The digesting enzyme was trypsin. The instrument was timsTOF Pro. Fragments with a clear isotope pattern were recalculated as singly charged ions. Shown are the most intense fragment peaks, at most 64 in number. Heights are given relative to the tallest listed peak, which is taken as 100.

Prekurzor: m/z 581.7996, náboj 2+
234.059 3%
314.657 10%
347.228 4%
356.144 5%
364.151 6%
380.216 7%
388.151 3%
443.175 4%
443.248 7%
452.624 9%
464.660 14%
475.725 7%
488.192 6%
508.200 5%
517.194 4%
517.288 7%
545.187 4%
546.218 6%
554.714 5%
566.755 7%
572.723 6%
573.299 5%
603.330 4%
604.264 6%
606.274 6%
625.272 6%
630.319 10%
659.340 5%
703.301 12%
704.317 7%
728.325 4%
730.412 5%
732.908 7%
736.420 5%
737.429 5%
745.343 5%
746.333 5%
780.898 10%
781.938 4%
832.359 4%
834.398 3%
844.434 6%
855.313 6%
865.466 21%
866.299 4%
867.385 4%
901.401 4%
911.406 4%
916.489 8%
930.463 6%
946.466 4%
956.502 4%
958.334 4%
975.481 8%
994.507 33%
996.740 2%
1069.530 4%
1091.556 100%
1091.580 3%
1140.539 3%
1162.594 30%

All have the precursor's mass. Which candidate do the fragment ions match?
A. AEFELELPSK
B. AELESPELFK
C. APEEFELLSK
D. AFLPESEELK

It's C: APEEFELLSK. b and y ions that find a matching peak: 1 for A, 1 for B, 6 for C and 1 for D.

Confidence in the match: confident, 99%
Interpreted peaks: 347.23 y3; 356.14 int(PEE); 443.25 int(ELLS); 703.30 b6; 736.42 y6; 745.34 int(PEEFEL); 865.47 y7; 994.51 y8; 1091.56 y9; 1162.59 p